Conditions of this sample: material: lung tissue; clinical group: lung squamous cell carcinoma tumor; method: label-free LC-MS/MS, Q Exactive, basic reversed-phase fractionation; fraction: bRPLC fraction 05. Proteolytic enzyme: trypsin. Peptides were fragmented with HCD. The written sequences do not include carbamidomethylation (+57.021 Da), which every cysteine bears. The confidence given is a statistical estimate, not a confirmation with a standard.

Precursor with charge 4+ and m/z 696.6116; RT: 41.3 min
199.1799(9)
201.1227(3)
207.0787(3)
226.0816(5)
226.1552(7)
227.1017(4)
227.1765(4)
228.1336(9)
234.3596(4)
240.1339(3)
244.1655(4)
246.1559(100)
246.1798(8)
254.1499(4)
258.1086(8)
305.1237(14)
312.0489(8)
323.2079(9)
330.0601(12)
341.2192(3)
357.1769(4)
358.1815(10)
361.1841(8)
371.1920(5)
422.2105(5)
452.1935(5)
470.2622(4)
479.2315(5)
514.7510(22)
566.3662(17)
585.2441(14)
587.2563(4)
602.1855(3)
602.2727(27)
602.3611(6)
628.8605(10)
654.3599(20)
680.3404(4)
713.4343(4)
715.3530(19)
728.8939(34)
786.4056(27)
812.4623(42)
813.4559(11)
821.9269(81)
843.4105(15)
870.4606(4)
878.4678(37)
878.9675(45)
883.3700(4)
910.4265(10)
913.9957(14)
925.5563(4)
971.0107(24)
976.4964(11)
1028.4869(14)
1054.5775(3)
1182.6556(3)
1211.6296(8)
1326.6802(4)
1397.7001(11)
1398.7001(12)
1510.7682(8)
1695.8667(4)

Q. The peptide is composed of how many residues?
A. The peptide is 25 residues long.

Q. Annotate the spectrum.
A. 246.1559 y2 +AR, 361.1841 y3 +D, 602.3611 y5 +LK, 628.8605 y11^2+, 728.8939 y13^2+ +AE, 786.4056 y14^2+ +D, 821.9269 y15^2+ +A, 878.4678 y16^2+ +I, 913.9957 y17^2+ +A, 971.0107 y18^2+ +N, 602.2727 b5, 715.3530 b6 +L, 358.1815 b6^2+, 843.4105 b7 +Q, 422.2105 b7^2+, 479.2315 b8^2+ +N, 1028.4869 b9 +A, 514.7510 b9^2+, 1398.7001 b13, 240.1339 b2-17, 585.2441 b5-17, 228.1336 NL internal, 258.1086 EQ internal, 371.1920 AIAD internal, 878.9675 y16^2+ M+1

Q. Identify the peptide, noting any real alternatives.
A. KQCANLQNAIADAEQRGELALKDAR, probability 99%

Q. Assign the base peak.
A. The m/z 246.1559 peak is y2, meaning the last 2 residues (AR), charge 1+.